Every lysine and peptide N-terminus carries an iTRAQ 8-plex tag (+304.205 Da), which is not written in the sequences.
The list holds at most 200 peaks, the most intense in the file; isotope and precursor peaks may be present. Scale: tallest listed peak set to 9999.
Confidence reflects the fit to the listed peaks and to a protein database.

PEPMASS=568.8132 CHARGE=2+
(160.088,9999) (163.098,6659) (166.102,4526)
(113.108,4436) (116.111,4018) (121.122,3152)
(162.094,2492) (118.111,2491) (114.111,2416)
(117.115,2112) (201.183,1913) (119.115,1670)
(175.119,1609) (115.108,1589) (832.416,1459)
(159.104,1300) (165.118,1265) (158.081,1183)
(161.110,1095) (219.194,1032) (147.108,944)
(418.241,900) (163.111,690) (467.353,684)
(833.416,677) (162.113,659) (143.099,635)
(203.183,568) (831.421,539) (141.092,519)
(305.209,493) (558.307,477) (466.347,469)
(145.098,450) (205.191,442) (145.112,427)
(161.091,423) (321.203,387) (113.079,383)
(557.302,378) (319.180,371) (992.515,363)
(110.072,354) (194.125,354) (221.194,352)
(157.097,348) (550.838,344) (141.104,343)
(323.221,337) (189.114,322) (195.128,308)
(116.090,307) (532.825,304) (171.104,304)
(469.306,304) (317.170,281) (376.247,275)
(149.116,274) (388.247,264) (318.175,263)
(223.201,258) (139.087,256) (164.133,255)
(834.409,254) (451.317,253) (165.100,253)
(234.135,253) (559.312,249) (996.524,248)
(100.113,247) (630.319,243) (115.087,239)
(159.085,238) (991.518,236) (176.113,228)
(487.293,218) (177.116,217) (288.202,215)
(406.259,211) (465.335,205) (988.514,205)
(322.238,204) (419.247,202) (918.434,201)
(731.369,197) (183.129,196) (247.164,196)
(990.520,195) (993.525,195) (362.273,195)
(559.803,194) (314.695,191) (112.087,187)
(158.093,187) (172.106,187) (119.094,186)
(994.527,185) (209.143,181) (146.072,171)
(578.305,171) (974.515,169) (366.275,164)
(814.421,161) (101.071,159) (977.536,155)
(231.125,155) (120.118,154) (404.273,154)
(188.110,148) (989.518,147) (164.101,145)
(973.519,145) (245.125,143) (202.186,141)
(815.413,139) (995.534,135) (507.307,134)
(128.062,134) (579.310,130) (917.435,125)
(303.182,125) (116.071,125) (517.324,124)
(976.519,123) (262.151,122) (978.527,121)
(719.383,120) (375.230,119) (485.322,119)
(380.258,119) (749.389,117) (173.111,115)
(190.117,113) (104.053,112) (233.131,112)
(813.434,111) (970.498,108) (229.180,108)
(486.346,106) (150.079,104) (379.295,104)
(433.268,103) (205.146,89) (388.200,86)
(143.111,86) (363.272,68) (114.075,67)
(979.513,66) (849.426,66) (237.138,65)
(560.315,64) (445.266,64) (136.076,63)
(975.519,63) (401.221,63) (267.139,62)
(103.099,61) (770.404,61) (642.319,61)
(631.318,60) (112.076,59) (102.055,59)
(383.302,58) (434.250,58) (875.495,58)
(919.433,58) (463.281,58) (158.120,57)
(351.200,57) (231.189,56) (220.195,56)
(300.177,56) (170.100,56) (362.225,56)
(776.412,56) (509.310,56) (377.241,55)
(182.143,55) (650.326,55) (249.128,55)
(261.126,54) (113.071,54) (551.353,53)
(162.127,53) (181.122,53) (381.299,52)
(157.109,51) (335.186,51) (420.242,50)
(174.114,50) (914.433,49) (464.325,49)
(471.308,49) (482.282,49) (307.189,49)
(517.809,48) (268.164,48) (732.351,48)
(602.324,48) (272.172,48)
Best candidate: TTPDGVSR
Posterior probability: 90%
Modifications: only the fixed ones; Elemental formula: C40[13C]7H81N14[15N]O17; Theoretical neutral mass: 1135.6140 Da; Precursor error: -1.9 ppm; Explained intensity: 29%; Bonds covered: 7 of 7; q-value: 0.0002
Peak assignments:
- R-17 immonium, 112.087
- tag reporter, 113.108
- tag reporter, 114.111
- tag reporter, 115.108
- tag reporter, 116.111
- tag reporter, 117.115
- tag reporter, 118.111
- tag reporter, 119.115
- tag reporter, 120.118
- tag reporter, 121.122
- y1-18, 157.109
- y1-17, 158.093
- y1, 175.119
- y2-17, 245.125
- y2, 262.151
- y5^2, 267.139
- b1, 406.259
- y4, 418.241
- y4 iso1, 419.247
- b2, 507.307
- p-18^2, 559.803
- y6, 630.319
- y6 iso1, 631.318
- b4, 719.383
- y7, 731.369
- b5, 776.412

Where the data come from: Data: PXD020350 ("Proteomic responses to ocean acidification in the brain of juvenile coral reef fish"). In terms of species, the sample is from Acanthochromis polyacanthus. Recorded for this sample: material: whole brain; time: juvenile, 5 weeks old; extract: protein, tryptic peptides, SCX fractionated; mixed channels: control and elevated CO2 (short-term, long-term, inter-generational) for sensitive and tolerant parental phenotypes. Proteins were digested with trypsin. Instrument used: Q Exactive HF.